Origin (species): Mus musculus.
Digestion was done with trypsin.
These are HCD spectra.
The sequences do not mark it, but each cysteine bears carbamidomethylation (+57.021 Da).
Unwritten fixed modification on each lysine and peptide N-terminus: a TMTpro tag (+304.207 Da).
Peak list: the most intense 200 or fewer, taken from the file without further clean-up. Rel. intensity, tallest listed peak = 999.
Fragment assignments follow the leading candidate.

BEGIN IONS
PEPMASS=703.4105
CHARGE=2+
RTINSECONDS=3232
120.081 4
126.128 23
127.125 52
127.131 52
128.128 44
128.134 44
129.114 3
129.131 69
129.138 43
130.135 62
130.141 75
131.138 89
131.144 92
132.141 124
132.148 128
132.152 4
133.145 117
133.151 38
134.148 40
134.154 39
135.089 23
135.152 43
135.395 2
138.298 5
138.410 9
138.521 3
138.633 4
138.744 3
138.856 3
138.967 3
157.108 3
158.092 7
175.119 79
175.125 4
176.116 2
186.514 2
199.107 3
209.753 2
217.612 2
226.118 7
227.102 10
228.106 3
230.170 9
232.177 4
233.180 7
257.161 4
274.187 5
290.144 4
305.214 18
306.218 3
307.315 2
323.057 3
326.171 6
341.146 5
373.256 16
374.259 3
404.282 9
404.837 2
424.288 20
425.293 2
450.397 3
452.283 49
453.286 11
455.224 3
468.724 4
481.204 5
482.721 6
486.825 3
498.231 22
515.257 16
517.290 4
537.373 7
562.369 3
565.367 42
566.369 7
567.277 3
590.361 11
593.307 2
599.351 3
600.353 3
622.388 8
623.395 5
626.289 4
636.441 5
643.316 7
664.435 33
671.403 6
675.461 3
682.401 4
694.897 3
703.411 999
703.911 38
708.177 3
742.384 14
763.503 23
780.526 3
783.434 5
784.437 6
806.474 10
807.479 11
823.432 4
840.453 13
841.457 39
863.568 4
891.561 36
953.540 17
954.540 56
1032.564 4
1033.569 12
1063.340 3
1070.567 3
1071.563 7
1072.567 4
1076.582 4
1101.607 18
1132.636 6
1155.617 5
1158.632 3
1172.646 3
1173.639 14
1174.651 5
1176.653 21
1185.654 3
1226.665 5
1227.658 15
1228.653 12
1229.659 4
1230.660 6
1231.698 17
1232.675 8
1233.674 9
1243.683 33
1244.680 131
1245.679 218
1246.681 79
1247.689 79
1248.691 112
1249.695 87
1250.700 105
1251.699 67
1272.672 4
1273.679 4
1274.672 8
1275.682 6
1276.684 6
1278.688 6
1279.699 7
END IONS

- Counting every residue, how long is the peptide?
  A total of 9 residues.

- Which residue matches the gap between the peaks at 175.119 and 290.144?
  A gap of 115.025 fits aspartate (D), residue mass 115.027.

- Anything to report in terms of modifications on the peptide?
  None.

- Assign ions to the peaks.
  175.119 (y1); 290.144 (y2); 515.257 (y4); 643.316 (y5); 742.384 (y6); 841.457 (y7); 954.540 (y8); 452.283 (b1); 565.367 (b2); 664.435 (b3); 763.503 (b4); 891.561 (b5); 1231.698 (b8); 157.108 (y1-H2O); 158.092 (y1-NH3); 498.231 (y4-NH3); 626.289 (y5-NH3); 424.288 (a1); 537.373 (a2); 636.441 (a3); 863.568 (a5); 694.897 (parent-NH3++); 703.411 (parent++); 341.146 (int(PQD)); 120.081 (imm. F); 129.114 (imm. R); 305.214 (whole tag); 126.128 (reporter ion); 127.125 (reporter ion); 127.131 (reporter ion); 128.128 (reporter ion); 128.134 (reporter ion); 129.131 (reporter ion); 129.138 (reporter ion); 130.135 (reporter ion); 130.141 (reporter ion); 131.138 (reporter ion); 131.144 (reporter ion); 132.141 (reporter ion); 132.148 (reporter ion); 132.152 (reporter ion); 133.145 (reporter ion); 133.151 (reporter ion); 134.148 (reporter ion); 134.154 (reporter ion); 135.152 (reporter ion); 306.218 (whole tag isotope); 425.293 (a1 isotope); 453.286 (b1 isotope); 566.369 (b2 isotope); 703.911 (parent++ isotope)

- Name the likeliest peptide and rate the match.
  #1 FLVVQPQDR 99%

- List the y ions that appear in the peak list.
  y1, y2, y4, y5, y6, y7 and y8.

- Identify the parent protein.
  Phosphorylase b kinase gamma catalytic chain, skeletal muscle/heart isoform (Phkg1, P07934), residues 268 to 276.